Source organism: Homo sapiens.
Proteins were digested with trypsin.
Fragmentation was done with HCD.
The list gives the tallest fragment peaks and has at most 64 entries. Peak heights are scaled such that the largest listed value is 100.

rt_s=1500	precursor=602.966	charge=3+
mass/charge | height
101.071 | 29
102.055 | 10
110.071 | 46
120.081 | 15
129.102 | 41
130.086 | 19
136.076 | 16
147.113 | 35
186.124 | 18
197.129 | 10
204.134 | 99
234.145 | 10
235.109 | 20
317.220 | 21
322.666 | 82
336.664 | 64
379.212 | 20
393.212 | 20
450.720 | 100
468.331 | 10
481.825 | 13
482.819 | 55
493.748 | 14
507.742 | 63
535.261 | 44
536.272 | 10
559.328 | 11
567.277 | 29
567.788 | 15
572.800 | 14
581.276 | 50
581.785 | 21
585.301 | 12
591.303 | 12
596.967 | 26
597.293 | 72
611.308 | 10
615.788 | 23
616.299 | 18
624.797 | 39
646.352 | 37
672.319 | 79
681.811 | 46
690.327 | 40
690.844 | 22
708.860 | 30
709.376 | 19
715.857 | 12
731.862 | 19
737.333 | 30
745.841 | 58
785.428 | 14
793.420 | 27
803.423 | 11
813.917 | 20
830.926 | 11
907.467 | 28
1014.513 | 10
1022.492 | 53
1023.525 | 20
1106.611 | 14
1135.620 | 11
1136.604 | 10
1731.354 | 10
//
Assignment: YRSQHLDNFSNQIGK - confident, 99%
Modified residues: none
Theoretical neutral mass: 1805.8809 Da
Share of listed intensity explained: 67%
Cleavages seen: 11 of 14
Protein: Coagulation factor V (F5, P12259)
Residues whose order the peaks leave open: Y1-Q4
Annotated peaks: 147.113 = y1; 204.134 = y2; 317.220 = y3; 559.328 = y5; 646.352 = y6; 793.420 = y7; 907.467 = y8; 1022.492 = y9; 535.261 = b4; 672.319 = b5; 336.664 = b5^2; 393.212 = b6^2; 450.720 = b7^2; 507.742 = b8^2; 581.276 = b9^2; 624.797 = b10^2; 681.811 = b11^2; 745.841 = b12^2; 129.102 = y1-18; 130.086 = y1-17; 186.124 = y2-18; 615.788 = b10-18^2; 737.333 = b12-17^2; 379.212 = a3; 596.967 = parent-18^3; 597.293 = parent-17^3; 235.109 = internal-FS; 101.071 = imm. Q; 110.071 = imm. H; 120.081 = imm. F; 136.076 = imm. Y